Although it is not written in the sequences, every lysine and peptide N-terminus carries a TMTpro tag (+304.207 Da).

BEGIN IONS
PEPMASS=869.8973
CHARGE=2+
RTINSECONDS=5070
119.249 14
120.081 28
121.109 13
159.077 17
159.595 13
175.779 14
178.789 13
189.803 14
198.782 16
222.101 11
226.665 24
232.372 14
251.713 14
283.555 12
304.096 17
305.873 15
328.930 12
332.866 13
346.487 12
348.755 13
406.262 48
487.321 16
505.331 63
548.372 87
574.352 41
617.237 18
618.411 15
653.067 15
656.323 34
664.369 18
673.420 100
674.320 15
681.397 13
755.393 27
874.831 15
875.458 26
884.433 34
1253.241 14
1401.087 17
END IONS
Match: TVC[+47.9847]VEMGDVESAF
Conf.: tentative, 40%
Competing matches: none found
Observed mass: 1737.780 Da
Peaks accounted for:
120.081 → Imm-F
304.096 → internal-MGD
406.262 → b1+
487.321 → b2-H2O+
505.331 → b2+
656.323 → b3+
755.393 → b4+
884.433 → b5+

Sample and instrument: The sample material stems from Homo sapiens. Sample conditions: strain: LNCaP; material: nuclear lysate. Protease: trypsin. The fragmentation method was HCD, and the measurements were made on Orbitrap Exploris 480.